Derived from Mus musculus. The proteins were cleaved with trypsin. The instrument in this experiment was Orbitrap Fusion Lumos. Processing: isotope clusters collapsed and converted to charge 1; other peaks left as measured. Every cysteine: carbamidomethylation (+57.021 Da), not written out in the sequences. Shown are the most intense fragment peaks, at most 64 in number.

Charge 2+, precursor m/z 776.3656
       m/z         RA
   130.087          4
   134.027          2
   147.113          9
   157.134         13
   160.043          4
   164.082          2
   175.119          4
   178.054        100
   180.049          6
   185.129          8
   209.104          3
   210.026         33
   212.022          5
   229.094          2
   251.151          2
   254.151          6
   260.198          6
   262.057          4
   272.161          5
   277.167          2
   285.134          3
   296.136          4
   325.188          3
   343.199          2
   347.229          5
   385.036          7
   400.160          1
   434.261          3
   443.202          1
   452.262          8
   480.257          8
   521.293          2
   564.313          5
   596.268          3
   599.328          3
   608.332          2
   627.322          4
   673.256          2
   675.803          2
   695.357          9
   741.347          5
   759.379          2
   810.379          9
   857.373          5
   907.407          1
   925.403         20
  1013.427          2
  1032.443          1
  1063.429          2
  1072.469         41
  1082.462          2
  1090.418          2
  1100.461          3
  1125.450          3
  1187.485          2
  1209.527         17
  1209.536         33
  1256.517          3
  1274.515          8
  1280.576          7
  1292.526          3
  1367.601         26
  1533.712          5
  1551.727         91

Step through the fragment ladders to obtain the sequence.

The precursor at m/z 776.3656 with charge 2+ has a neutral mass of 1550.717 Da.

y ions read from the C-terminal end; the starting point is water plus a proton (19.018):
y1 147.113: +128.095 = K
y2 260.198: +113.085 = L/I
y3 347.229: +87.031 = S
y4 434.261: +87.032 = S
y5 521.293: +87.032 = S
y6 608.332: +87.039 = S
y7 695.357: +87.025 = S
y8 810.379: +115.022 = D
y9 925.403: +115.024 = D
y10 1072.469: +147.066 = F
y11 1209.536: +137.067 = H
y12 1280.576: +71.040 = A
y13 1367.601: +87.025 = S
What is left from the last y ion to MH+: 184.12 = tentatively A + L/I, order unknown

Here is the b series, read from the N-terminus and starting from a proton (1.007):
b2 185.129: +184.122 = tentatively A + L/I, order unknown
b3 272.161: +87.032 = S
b4 343.199: +71.038 = A
b5 480.257: +137.058 = H
b6 627.322: +147.065 = F
b8 857.373: +230.051 = perhaps D + D
b(n) 1292.526: +435.153 = a stretch that the mass alone does not identify
(MH+ - H2O) less the final b ion: 241.19 = tentatively K + L/I, order unknown

Combined: <gap 184.122>SAHFDDSSSSSLK. These steps give only the mass of each gap. Leu and Ile weigh the same, so both are written L.

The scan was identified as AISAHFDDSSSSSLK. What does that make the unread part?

184.122 Da is AI, whose residues add up to 184.121.
Its calculated mass is 1550.721 Da, and the precursor gives 1550.717.

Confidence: 99%
Matched peaks:
m/z 130.087: y1-NH3
m/z 147.113: y1
m/z 157.134: a2
m/z 185.129: b2
m/z 209.104: int(AH)
m/z 254.151: b3-H2O
m/z 260.198: y2
m/z 272.161: b3
m/z 285.134: int(HF)
m/z 296.136: int(SAH)
m/z 325.188: b4-H2O
m/z 343.199: b4
m/z 347.229: y3
m/z 400.160: int(HFD)
m/z 434.261: y4
m/z 443.202: int(SAHF)
m/z 452.262: a5
m/z 480.257: b5
m/z 521.293: y5
m/z 596.268: y11-H2O++
m/z 599.328: a6
m/z 608.332: y6
m/z 627.322: b6
m/z 675.803: y13-NH3++
m/z 695.357: y7
m/z 810.379: y8
m/z 857.373: b8
m/z 907.407: y9-H2O
m/z 925.403: y9
m/z 1013.427: b10-H2O
m/z 1072.469: y10
m/z 1100.461: b11-H2O
m/z 1187.485: b12-H2O
m/z 1209.536: y11
m/z 1274.515: b13-H2O
m/z 1280.576: y12
m/z 1292.526: b13
m/z 1367.601: y13
m/z 1551.727: precursor